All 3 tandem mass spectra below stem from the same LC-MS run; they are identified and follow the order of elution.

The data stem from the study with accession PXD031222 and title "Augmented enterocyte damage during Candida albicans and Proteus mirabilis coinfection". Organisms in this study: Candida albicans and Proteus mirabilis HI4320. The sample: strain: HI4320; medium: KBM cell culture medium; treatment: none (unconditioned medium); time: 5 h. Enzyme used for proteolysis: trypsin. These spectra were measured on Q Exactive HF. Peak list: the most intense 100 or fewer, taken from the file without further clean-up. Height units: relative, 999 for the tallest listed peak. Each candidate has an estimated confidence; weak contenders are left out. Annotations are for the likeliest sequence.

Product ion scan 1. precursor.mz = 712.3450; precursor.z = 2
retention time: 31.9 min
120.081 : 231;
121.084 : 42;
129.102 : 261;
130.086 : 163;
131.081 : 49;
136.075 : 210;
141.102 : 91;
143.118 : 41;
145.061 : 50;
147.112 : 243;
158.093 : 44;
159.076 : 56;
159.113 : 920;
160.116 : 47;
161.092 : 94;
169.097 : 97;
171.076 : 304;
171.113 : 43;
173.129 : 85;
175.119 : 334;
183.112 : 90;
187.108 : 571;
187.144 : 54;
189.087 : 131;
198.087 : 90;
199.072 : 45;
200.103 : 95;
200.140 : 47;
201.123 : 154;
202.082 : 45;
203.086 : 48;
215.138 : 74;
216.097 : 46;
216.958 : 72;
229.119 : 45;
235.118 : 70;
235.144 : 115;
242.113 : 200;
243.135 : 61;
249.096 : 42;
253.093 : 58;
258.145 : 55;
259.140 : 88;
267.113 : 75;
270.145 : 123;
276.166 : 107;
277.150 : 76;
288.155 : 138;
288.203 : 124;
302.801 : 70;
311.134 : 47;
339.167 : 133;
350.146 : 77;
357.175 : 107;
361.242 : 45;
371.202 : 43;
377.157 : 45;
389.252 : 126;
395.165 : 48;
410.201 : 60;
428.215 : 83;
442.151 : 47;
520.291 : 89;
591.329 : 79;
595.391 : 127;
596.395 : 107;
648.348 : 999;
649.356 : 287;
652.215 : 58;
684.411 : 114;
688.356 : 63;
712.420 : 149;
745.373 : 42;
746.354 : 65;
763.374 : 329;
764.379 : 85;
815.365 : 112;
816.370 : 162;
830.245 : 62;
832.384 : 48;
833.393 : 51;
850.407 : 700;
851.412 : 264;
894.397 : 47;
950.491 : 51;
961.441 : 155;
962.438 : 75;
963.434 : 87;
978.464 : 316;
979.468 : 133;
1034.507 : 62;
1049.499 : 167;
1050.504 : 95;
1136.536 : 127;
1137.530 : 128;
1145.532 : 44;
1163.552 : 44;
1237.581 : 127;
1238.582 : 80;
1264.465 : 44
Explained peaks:
175.12 → y(1)+ +R
276.17 → y(2)+ +T
389.25 → y(3)+ +L
520.29 → y(4)+ +M
591.33 → y(5)+ +A
648.35 → y(6)+ +G
763.37 → y(7)+ +N(+0.98)
850.41 → y(8)+ +S
978.46 → y(9)+ +Q
1049.50 → y(10)+ +A
1136.54 → y(11)+ +S
1237.58 → y(12)+ +T
187.11 → b(2)+ +SV
288.16 → b(3)+ +T
158.09 → y(1)-NH3+
259.14 → y(2)-NH3+
746.35 → y(7)-NH3+
961.44 → y(9)-NH3+
169.10 → b(2)-H2O+
270.15 → b(3)-H2O+
357.18 → b(4)-H2O+
428.22 → b(5)-H2O+
159.11 → a(2)+
131.08 → internal-SA-CO
159.08 → internal-SA
161.09 → internal-TS-CO
171.08 → internal-TS-H2O
173.13 → internal-VT-CO
183.11 → internal-VT-H2O
187.14 → internal-LT-CO
189.09 → internal-TS
198.09 → internal-QS-H2O
200.10 → internal-AQ
201.12 → internal-VT
203.09 → internal-AM
215.14 → internal-LT
216.10 → internal-QS
160.12 → a(2)+ M+1
649.36 → y(6)+ M+1
764.38 → y(7)+ M+1
851.41 → y(8)+ M+1
962.44 → y(9)-NH3+ M+1
963.43 → y(9)-NH3+ M+2
979.47 → y(9)+ M+1
1050.50 → y(10)+ M+1
1137.53 → y(11)+ M+1
1238.58 → y(12)+ M+1
Assignment: SVTSAQSN(+0.98)GAMLTR, very strong, 99%
PTMs: deamidation on N8
Species: Proteus mirabilis

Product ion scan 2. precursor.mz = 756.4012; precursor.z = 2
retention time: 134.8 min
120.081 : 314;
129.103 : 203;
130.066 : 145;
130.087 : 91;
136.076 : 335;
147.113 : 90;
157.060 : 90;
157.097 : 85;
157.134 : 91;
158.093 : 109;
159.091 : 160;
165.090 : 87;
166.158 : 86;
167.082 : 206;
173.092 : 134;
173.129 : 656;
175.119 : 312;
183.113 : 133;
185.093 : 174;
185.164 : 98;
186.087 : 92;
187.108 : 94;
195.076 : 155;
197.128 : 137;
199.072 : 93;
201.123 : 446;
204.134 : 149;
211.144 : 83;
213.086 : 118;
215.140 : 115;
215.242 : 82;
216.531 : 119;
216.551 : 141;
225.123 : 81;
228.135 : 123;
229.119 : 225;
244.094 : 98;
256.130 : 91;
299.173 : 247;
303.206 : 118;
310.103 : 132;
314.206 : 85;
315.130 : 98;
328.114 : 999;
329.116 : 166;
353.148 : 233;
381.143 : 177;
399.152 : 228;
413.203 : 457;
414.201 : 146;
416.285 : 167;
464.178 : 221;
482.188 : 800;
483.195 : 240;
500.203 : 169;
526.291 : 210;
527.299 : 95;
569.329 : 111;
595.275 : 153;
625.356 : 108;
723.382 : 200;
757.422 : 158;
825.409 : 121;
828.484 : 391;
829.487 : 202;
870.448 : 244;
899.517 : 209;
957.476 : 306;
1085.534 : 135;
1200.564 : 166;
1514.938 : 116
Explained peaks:
147.11 → y(1)+ +K
204.13 → y(2)+ +G
303.21 → y(3)+ +V
416.29 → y(4)+ +L
828.48 → y(8)+
899.52 → y(9)+ +A
213.09 → b(2)+ +(+26.02)-EG
328.11 → b(3)+ +D
399.15 → b(4)+ +A
500.20 → b(5)+ +T
129.10 → y(1)-H2O+
130.09 → y(1)-NH3+
187.11 → y(2)-NH3+
195.08 → b(2)-H2O+
310.10 → b(3)-H2O+
381.14 → b(4)-H2O+
482.19 → b(5)-H2O+
595.28 → b(6)-H2O+
185.09 → a(2)+
244.09 → internal-GDA
256.13 → internal-APS
413.20 → internal-PSLD
526.29 → internal-PSLDL
625.36 → internal-PSLDLV
329.12 → b(3)+ M+1
483.20 → b(5)-H2O+ M+1
527.30 → internal-PSLDL M+1
829.49 → y(8)+ M+1
Assignment: (+26.02)-EGDATLAPSLDLVGK, strong, 85%
PTMs: an acetaldehyde adduct on the N-terminus
Species: Proteus mirabilis

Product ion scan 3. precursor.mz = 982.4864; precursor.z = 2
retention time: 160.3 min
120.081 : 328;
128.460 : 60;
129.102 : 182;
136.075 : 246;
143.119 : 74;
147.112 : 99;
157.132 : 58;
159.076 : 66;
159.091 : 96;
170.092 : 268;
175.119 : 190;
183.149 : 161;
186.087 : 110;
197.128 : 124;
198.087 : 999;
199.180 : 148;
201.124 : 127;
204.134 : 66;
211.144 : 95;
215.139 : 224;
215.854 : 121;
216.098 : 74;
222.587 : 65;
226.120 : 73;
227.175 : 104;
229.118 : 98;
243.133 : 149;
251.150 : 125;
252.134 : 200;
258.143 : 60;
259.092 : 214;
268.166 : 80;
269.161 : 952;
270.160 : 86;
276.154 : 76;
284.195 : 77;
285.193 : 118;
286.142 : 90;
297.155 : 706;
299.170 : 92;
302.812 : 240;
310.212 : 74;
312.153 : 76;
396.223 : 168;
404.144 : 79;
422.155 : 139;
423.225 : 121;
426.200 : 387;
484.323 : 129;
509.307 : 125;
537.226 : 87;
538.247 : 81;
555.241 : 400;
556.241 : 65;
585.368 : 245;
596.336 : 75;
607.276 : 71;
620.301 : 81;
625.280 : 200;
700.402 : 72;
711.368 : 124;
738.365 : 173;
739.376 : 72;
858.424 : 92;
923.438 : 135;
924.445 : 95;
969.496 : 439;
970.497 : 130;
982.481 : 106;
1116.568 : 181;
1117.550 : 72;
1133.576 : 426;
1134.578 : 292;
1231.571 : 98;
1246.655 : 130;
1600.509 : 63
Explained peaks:
147.11 → y(1)+ +K
276.15 → y(2)+ +E
423.23 → y(3)+ +F
538.25 → y(4)+ +D
625.28 → y(5)+ +S
738.37 → y(6)+ +L
923.44 → y(8)+ +GQ
1133.58 → y(10)+ +PI
1246.66 → y(11)+ +L
198.09 → b(2)+ +(+26.02)-NG
297.16 → b(3)+ +V
426.20 → b(4)+ +E
555.24 → b(5)+ +E
129.10 → y(1)-H2O+
258.14 → y(2)-H2O+
607.28 → y(5)-H2O+
1116.57 → y(10)-NH3+
537.23 → b(5)-H2O+
170.09 → a(2)+
269.16 → a(3)+
982.48 → precursor++
183.15 → internal-LP-CO
186.09 → internal-GQ
201.12 → internal-LS
211.14 → internal-LP
229.12 → internal-VE
259.09 → internal-EE
268.17 → internal-PIG
299.17 → internal-IGQ
396.22 → internal-PIGQ
404.14 → internal-EEY-H2O
422.16 → internal-EEY
509.31 → internal-PIGQL
596.34 → internal-PIGQLS
120.08 → immonium F
136.08 → immonium Y
556.24 → b(5)+ M+1
924.45 → y(8)+ M+1
1134.58 → y(10)+ M+1
Assignment: (+26.02)-NGVEEYLPIGQLSDFEK, strong, 90%
PTMs: an acetaldehyde adduct on the N-terminus
Species: Proteus mirabilis